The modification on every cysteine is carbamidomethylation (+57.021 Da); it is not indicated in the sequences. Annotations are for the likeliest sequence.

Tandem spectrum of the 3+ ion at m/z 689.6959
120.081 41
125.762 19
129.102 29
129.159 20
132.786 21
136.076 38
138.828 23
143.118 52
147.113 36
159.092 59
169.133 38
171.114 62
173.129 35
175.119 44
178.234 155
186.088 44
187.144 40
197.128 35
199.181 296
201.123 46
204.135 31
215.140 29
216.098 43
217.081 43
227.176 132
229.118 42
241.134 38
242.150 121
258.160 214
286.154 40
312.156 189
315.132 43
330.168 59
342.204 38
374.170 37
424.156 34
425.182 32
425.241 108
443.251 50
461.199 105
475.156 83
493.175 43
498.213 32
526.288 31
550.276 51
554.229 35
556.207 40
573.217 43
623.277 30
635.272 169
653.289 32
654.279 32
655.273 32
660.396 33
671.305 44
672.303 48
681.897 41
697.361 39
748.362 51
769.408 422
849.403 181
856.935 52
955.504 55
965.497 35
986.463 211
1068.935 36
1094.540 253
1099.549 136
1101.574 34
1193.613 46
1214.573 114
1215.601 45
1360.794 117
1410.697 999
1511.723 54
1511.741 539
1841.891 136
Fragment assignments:
mz,ion
175.119,y1 +R
498.213,y3 +YC
635.272,y4 +H
748.362,y5 +L
849.403,y6 +T
986.463,y7 +H
1099.549,y8 +L
550.276,y8 2+
1214.573,y9 +D
1410.697,y11 +PV
1511.741,y12 +T
227.176,b2 +LL
342.204,b3 +D
443.251,b4 +T
425.241,b4-H2O
199.181,a2
169.133,int PV-CO
187.144,int TI-CO
197.128,int PV
201.123,int LD-CO
215.140,int TI
217.081,int DT
229.118,int LD
312.156,int PVD
330.168,int LDT
136.076,imm Y
Possible sequences: {"LLDTITPVDLHTLHYCR": "99%"}
Modifications: only the fixed ones; Elemental formula: C92H147N25O27S; Calculated monoisotopic mass: 2066.0619 Da; Mass error: +1.9 ppm; Explained intensity: 54%; Backbone bonds with an ion: 13 of 16; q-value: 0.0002; Protein's organism: Trichoplusia ni; Observed mass: 2066.066 Da

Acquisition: The study covers Spodoptera frugiperda and Trichoplusia ni. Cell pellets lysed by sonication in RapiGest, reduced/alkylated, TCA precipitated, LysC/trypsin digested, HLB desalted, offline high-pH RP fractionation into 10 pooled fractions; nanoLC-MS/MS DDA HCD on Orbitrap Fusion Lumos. Sample conditions: strain: High Five; material: cells; extract: tryptic peptides, high pH reversed-phase prefractionated; method: MaxQuant Andromeda peak list, HCD FTMS. For digestion, trypsin was used. Processing: isotope clusters collapsed and converted to charge 1; other peaks left as measured.